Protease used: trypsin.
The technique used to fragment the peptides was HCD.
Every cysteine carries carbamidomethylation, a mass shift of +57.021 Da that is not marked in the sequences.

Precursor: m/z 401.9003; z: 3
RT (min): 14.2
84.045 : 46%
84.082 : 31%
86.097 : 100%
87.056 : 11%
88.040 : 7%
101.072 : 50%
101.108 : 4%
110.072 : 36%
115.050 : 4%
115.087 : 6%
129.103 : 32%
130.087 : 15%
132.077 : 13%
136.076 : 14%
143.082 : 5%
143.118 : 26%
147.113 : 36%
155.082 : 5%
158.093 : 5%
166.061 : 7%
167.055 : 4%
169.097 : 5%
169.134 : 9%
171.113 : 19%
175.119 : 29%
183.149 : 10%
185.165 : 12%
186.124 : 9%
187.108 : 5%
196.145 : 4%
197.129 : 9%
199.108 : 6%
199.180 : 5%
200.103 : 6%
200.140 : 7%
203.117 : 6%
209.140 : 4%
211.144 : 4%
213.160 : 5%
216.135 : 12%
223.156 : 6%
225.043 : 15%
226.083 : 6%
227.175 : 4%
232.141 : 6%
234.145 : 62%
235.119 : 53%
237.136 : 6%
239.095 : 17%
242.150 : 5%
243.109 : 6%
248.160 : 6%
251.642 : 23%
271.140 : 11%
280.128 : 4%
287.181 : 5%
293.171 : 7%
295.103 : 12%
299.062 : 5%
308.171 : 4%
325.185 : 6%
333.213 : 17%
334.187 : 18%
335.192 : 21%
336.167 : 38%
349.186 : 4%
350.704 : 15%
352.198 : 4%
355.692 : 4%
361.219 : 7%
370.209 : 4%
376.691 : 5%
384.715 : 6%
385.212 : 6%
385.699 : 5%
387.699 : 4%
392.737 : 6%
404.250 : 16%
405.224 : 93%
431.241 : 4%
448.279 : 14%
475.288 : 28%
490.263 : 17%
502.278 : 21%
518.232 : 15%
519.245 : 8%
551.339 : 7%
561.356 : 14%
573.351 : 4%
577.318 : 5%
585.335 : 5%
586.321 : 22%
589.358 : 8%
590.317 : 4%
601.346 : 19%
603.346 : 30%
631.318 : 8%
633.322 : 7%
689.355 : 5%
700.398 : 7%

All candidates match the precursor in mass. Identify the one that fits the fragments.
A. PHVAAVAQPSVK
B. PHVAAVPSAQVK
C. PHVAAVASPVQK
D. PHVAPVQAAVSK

Choice D (PHVAPVQAAVSK). A count of matched b and y ions gives 6 for A, 5 for B, 5 for C and 13 for D.

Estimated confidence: 99%
Ion assignments: imm Q-17 84.045, imm K-17 84.082, imm Q 101.072, imm K 101.108, imm H 110.072, y1-18 129.103, y1-17 130.087, y1 147.113, b4^2+ 203.117, y2-18 216.135, y2 234.145, b2 235.119, int(AAV) 242.150, b5^2+ 251.642, int(QAA) 271.140, y6-18^2+ 293.171, int(HVA) 308.171, int(PVQ) 325.185, y3 333.213, b3 334.187, int(VQAA) 370.209, y4 404.250, b4 405.224, y5 475.288, b5 502.278, a6 573.351, y6-18 585.335, y6-17 586.321, b6 601.346, y6 603.346